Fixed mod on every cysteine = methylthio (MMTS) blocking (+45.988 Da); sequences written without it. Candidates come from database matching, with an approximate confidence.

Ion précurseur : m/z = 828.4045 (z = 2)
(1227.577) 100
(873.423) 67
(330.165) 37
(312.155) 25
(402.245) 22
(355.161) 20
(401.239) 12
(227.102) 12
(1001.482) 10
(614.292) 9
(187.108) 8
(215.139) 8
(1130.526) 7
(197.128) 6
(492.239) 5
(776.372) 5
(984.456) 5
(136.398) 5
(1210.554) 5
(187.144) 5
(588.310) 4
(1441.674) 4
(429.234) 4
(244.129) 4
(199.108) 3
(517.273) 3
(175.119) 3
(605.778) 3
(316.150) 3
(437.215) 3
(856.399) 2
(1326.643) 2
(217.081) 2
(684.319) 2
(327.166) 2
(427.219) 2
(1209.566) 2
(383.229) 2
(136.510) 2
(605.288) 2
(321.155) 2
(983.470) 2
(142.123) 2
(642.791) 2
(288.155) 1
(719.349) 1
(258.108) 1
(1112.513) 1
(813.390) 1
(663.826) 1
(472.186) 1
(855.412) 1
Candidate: LTDVPEQPGMADGGLR
Reliability: 99%
Alternatives: n/a
PTMs: none; Theoretical neutral mass: 1654.7985 Da; Precursor error: -2.4 ppm; Backbone bonds with an ion: 12 of 15; Organism: Marchantia polymorpha
Peak identities:
| m/z | ion |
|---|---|
| 175.12 | y1 |
| 402.25 | y4 |
| 517.27 | y5 |
| 588.31 | y6 |
| 719.35 | y7 |
| 776.37 | y8 |
| 873.42 | y9 |
| 437.22 | y9 2+ |
| 1001.48 | y10 |
| 1130.53 | y11 |
| 1227.58 | y12 |
| 614.29 | y12 2+ |
| 1326.64 | y13 |
| 663.83 | y13 2+ |
| 1441.67 | y14 |
| 215.14 | b2 |
| 330.17 | b3 |
| 429.23 | b4 |
| 855.41 | y9-H2O |
| 856.40 | y9-NH3 |
| 983.47 | y10-H2O |
| 984.46 | y10-NH3 |
| 492.24 | y10-H2O 2+ |
| 1112.51 | y11-H2O |
| 1209.57 | y12-H2O |
| 1210.55 | y12-NH3 |
| 605.29 | y12-H2O 2+ |
| 605.78 | y12-NH3 2+ |
| 197.13 | b2-H2O |
| 312.16 | b3-H2O |
| 187.14 | a2 |
| 401.24 | a4 |
| 199.11 | int. PE-CO |
| 217.08 | int. TD |
| 227.10 | int. PE |
| 258.11 | int. EQ |
| 316.15 | int. TDV |
| 355.16 | int. PEQ |
| 472.19 | int. PGMAD |

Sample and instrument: Species of origin: Marchantia polymorpha. The enzyme used for digestion was trypsin. Instrument: Orbitrap Exploris 480 (fragmentation by HCD).